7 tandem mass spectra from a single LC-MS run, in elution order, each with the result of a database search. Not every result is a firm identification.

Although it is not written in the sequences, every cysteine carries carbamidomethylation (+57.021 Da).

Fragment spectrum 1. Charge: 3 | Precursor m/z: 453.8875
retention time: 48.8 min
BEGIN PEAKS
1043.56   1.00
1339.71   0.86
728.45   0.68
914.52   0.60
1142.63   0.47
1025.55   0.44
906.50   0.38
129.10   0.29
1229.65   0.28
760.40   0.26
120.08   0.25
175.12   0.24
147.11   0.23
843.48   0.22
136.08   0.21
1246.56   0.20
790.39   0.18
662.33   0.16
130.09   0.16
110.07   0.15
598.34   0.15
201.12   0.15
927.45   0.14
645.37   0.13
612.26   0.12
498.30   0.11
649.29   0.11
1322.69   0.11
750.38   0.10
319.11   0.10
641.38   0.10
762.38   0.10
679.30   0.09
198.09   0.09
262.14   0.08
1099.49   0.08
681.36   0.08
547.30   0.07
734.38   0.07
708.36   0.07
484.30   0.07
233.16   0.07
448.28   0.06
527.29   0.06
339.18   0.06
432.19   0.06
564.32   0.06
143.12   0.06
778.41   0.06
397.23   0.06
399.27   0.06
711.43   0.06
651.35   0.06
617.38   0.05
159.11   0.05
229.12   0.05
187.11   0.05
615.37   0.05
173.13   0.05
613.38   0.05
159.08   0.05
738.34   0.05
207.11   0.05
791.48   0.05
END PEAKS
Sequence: IFGDHQDVMAAR
Certainty: 90%
Modified residues: none | Matched intensity: 14% | Residues whose order the peaks leave open: G3-D4, V8-A11
What each peak is: 175.12 = y1; 547.30 = y5; 662.33 = y6; 790.39 = y7; 927.45 = y8; 1099.49 = y10; 1246.56 = y11; 233.16 = a2; 110.07 = imm(H); 120.08 = imm(F)

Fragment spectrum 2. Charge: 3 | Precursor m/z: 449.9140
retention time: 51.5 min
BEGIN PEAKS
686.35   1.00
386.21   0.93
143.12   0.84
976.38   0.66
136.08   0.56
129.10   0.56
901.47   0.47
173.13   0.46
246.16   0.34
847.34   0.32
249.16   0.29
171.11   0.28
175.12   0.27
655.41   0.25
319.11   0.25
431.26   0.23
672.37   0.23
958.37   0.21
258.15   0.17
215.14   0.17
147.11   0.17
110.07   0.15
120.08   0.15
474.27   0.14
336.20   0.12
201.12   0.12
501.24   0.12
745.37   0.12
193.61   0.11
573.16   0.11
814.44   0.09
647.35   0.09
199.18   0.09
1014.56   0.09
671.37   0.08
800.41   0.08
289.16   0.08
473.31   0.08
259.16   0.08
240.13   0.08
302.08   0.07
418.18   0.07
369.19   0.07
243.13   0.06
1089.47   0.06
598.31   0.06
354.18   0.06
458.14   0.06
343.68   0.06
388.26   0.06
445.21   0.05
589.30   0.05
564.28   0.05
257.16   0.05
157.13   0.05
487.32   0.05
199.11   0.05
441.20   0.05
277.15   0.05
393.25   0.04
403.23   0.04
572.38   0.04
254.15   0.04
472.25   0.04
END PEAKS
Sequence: GIYISKPDIDAR
Certainty: 99%
Modified residues: none | Matched intensity: 35% | Residues whose order the peaks leave open: G1-I2, P7-D8, I9-D10
What each peak is: 175.12 = y1; 246.16 = y2; 474.27 = y4; 686.35 = y6; 343.68 = y6²⁺; 814.44 = y7; 901.47 = y8; 1014.56 = y9; 171.11 = b2; 143.12 = a2; 441.20 = internal-PDID; 136.08 = imm(Y)

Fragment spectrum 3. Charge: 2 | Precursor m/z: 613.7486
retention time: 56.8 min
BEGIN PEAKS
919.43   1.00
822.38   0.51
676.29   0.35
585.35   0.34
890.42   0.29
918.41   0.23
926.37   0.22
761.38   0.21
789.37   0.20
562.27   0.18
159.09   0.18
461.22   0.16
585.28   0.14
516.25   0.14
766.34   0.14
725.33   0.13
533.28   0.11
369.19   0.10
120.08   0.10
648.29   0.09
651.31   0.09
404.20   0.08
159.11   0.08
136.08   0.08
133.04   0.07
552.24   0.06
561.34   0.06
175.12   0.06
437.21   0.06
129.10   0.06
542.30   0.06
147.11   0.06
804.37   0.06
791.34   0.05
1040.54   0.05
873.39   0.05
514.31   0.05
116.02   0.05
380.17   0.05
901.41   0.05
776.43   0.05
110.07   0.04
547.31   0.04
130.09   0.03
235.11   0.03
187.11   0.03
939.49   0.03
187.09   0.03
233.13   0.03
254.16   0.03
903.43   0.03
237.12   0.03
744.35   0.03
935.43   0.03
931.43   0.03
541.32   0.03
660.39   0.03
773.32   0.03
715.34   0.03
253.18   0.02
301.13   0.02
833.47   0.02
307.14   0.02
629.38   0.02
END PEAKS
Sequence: GGWCDVDFDR
Certainty: 90%
Modified residues: only the fixed ones | Matched intensity: 15% | Residues whose order the peaks leave open: G1-W3, F8-D9
What each peak is: 175.12 = y1; 437.21 = y3; 552.24 = y4; 651.31 = y5; 766.34 = y6; 926.37 = y7; 301.13 = b3; 120.08 = imm(F); 133.04 = imm(C(cam)); 159.09 = imm(W)

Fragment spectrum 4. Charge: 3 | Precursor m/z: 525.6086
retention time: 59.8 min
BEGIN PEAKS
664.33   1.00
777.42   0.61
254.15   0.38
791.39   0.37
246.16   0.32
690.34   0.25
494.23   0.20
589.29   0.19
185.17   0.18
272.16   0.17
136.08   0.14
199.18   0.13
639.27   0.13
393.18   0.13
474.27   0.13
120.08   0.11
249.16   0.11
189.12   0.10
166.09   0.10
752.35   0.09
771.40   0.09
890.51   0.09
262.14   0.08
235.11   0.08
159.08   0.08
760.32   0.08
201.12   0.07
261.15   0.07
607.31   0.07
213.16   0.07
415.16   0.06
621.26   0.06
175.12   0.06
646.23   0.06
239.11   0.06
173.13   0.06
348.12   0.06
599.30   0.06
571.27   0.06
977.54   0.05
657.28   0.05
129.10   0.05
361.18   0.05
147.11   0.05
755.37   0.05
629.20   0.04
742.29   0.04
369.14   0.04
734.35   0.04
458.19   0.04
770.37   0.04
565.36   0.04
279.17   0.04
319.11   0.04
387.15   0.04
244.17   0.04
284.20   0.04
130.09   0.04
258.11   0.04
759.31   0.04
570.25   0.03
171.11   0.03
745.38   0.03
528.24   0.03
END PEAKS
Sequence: LVEAADAITTDLDAR selected as M+1
Certainty: 99%
Modified residues: none | Matched intensity: 24% | Residues whose order the peaks leave open: L1-V2, E3-D6, A7-I8
What each peak is: 175.12 = y1; 246.16 = y2; 361.18 = y3; 474.27 = y4; 589.29 = y5; 690.34 = y6; 791.39 = y7; 213.16 = b2; 599.30 = b6; 185.17 = a2; 258.11 = internal-AAD; 387.15 = internal-EAAD

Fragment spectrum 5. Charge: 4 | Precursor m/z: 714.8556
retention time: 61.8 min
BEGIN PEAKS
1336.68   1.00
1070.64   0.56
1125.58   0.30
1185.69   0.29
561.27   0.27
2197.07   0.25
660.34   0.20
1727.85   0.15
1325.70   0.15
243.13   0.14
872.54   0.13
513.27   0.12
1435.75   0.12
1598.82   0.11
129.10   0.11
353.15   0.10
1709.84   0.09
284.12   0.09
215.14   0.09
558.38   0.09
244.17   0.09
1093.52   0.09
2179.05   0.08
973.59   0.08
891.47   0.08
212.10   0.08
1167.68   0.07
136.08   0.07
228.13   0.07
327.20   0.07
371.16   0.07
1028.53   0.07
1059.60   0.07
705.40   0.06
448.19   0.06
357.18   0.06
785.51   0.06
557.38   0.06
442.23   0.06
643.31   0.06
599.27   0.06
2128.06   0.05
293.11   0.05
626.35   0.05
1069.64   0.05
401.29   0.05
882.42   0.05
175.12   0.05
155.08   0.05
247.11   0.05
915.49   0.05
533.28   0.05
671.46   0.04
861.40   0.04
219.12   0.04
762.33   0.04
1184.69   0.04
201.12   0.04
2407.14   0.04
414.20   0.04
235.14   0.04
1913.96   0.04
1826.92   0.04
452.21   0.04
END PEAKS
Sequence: M(ox)VSNIVPGESVEYVPNPHWFGEKPK
Certainty: 99%
Modified residues: oxidation on M1 | Matched intensity: 57% | Residues whose order the peaks leave open: M1-V2, S3-N4, P7-E9, P15-N16, F20-K23, P24-K25
What each peak is: 244.17 = y2; 705.40 = y6; 891.47 = y7; 1028.53 = y8; 1125.58 = y9; 1336.68 = y11; 1435.75 = y12; 1598.82 = y13; 1727.85 = y14; 1826.92 = y15; 1913.96 = y16; 2197.07 = y19; 247.11 = b2; 448.19 = b4; 561.27 = b5; 660.34 = b6; 129.10 = y1-H2O; 1709.84 = y14-H2O; 2179.05 = y19-H2O; 643.31 = b6-NH3; 219.12 = a2; 533.28 = a5; 155.08 = internal-PG; 212.10 = internal-PN; 228.13 = internal-NI; 284.12 = internal-PGE; 293.11 = internal-EY; 327.20 = internal-NIV; 371.16 = internal-PGES; 599.27 = internal-PGESVE; 136.08 = imm(Y)

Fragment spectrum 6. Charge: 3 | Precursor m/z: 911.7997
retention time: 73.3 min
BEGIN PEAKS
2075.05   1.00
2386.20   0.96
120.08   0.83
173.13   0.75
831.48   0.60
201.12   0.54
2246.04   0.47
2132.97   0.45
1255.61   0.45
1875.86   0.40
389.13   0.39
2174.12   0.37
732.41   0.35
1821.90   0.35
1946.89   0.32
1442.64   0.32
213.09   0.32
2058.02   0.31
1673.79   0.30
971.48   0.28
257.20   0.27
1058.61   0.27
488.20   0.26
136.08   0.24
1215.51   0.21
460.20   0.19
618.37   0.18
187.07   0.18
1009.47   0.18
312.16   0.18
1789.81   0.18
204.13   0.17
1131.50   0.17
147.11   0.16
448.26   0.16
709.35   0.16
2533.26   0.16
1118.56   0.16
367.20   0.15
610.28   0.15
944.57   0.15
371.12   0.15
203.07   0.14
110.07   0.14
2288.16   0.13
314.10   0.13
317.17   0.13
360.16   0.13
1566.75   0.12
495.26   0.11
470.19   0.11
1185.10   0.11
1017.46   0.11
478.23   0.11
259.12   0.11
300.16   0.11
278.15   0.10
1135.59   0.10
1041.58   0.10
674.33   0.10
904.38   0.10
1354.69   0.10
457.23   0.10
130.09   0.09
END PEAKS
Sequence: SIFPDVPAGHWSN(-nh3)GNINIVNGLGLMK
Certainty: 20%
Alternative assignments: SIFPDVPAGHWSNGN(-nh3)INIVNGLGLMK 20%
Localization is not certain.
What each peak is (first sequence): 147.11 = y1; 278.15 = y2; 448.26 = y4; 618.37 = y6; 732.41 = y7; 831.48 = y8; 944.57 = y9; 1058.61 = y10; 2075.05 = y20; 2174.12 = y21; 2386.20 = y23; 2533.26 = y24; 201.12 = b2; 130.09 = y1-NH3; 1041.58 = y10-NH3; 2058.02 = y20-NH3; 1185.10 = y23-NH3²⁺; 173.13 = a2; 213.09 = internal-PD; 312.16 = internal-PDV; 360.16 = internal-FPD; 110.07 = imm(H); 120.08 = imm(F)

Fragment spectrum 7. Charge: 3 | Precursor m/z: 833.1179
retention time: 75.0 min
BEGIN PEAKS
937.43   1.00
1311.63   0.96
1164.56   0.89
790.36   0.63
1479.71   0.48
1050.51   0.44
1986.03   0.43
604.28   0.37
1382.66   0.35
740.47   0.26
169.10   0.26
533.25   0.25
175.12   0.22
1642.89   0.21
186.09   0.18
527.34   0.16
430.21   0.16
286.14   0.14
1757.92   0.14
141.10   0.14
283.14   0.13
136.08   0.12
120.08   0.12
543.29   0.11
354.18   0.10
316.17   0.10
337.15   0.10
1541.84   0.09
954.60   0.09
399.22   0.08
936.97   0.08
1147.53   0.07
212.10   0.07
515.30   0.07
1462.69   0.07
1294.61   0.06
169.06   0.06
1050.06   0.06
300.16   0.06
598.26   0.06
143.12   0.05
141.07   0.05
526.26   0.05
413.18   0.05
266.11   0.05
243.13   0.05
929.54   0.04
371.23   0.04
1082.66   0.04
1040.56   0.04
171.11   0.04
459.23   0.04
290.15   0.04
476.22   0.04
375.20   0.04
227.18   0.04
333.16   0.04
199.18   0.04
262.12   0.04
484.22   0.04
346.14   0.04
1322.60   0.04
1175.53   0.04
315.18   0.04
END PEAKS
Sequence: GIDLIIDDTPEAVVLSGFDPVRR
Certainty: 90%
Modified residues: none | Matched intensity: 19% | Residues whose order the peaks leave open: G1-I2, P10-D19, P20-R22
What each peak is: 175.12 = y1; 527.34 = y4; 1541.84 = y14; 1642.89 = y15; 1757.92 = y16; 936.97 = y17²⁺; 1986.03 = y18; 1050.06 = y19²⁺; 171.11 = b2; 286.14 = b3; 399.22 = b4; 143.12 = a2; 371.23 = a4; 300.16 = internal-EAV; 459.23 = internal-FDPV; 120.08 = imm(F)

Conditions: Proteolysis: trypsin. Instrument | Orbitrap Exploris 480.